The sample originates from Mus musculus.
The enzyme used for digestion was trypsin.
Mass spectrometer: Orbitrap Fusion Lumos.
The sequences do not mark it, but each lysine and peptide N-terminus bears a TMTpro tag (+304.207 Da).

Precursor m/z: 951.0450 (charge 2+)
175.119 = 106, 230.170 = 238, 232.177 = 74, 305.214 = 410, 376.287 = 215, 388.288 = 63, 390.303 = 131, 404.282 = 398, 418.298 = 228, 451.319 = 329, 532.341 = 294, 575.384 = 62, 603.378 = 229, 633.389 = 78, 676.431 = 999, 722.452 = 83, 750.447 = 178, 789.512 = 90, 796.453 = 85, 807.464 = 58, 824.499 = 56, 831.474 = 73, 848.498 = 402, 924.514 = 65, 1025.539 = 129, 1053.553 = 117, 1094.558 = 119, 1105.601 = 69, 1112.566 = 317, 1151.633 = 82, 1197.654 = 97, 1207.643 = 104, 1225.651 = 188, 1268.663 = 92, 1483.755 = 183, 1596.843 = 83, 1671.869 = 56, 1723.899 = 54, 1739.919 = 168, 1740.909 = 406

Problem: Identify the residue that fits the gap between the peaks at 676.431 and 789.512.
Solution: The two peaks differ by 113.081; this matches leucine or isoleucine (L/I), residue mass 113.084.

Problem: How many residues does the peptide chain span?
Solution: Peptide length = 11 residues.

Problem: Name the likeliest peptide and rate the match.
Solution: VQAFGW(+31.99)SLPQK
Probability correct: 90%

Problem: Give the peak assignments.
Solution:
y1	451.32
y3	676.43
y4	789.51
y7	1151.63
b1	404.28
b2	532.34
b3	603.38
b4	750.45
b5	807.46
b6	1025.54
b7	1112.57
b8	1225.65
b7-H2O	1094.56
b8-H2O	1207.64
a1	376.29
a3	575.38
a4	722.45
a8	1197.65
cleaved tag	305.21